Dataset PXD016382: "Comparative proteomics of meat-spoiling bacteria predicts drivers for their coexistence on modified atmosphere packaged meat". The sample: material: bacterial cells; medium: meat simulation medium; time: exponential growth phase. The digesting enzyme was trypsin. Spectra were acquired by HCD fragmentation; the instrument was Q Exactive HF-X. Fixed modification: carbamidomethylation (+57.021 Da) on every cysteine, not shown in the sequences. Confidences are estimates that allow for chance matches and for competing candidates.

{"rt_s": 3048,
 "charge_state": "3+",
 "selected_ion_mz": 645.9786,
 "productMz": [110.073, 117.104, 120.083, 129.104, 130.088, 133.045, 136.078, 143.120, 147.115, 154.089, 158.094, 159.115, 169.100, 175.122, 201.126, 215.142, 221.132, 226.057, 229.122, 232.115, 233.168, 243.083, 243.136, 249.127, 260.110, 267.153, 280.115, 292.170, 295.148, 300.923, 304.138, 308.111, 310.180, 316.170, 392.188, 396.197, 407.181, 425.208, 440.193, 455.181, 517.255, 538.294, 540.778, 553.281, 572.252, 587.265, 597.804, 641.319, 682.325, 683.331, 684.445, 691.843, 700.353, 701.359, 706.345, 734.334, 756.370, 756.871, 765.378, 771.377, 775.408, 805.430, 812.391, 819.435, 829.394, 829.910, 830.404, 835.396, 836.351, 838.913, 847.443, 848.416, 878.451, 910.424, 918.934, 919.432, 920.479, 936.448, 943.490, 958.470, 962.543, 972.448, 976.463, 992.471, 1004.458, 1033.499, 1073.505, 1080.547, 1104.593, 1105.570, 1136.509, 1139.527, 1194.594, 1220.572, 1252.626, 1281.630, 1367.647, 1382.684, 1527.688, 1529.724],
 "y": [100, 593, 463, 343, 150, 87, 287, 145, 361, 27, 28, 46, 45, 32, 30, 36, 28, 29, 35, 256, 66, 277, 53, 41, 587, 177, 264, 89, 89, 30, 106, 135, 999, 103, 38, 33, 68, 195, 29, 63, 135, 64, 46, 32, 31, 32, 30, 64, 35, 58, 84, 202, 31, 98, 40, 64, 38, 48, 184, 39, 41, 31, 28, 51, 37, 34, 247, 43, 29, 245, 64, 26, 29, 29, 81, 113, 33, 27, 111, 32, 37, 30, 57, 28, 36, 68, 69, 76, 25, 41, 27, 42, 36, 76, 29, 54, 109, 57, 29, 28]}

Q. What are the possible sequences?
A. VCFFTSNHIEYIDYK
Conf.: 99%

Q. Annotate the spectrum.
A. 147.115 is y1+ | 310.180 is y2+ | 425.208 is y3+ | 538.294 is y4+ | 701.359 is y5+ | 830.404 is y6+ | 943.490 is y7+ | 1080.547 is y8+ | 540.778 is y8++ | 1194.594 is y9+ | 597.804 is y9++ | 1281.630 is y10+ | 641.319 is y10++ | 1382.684 is y11+ | 691.843 is y11++ | 765.378 is y12++ | 838.913 is y13++ | 918.934 is y14++ | 260.110 is b2+ | 407.181 is b3+ | 129.104 is y1-H2O+ | 130.088 is y1-NH3+ | 292.170 is y2-H2O+ | 812.391 is y6-H2O+ | 683.331 is y11-NH3++ | 756.370 is y12-H2O++ | 756.871 is y12-NH3++ | 829.910 is y13-H2O++ | 910.424 is y14-NH3++ | 232.115 is a2+ | 201.126 is ID-CO internal | 215.142 is IE-CO internal | 221.132 is FT-CO internal | 229.122 is ID internal | 243.136 is IE internal | 249.127 is FT internal | 267.153 is FF-CO internal | 280.115 is CF-CO internal | 295.148 is FF internal | 308.111 is CF internal | 392.188 is YID internal | 396.197 is FFT internal | 440.193 is TSNH internal | 455.181 is CFF internal | 110.073 is imm(H) | 120.083 is imm(F) | 133.045 is imm(C(cam)) | 136.078 is imm(Y) | 919.432 is y14++ M+1

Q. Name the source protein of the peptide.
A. Small ribosomal subunit protein bS18 (rpsR, A0A1D2JZ32, Brochothrix thermosphacta), residues 14 to 28.

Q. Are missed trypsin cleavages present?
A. No, none.

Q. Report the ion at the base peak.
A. Ion: y2+. m/z: 310.180. Corresponds to the last 2 residues (YK), charge 1+.

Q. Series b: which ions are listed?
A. b2 and b3.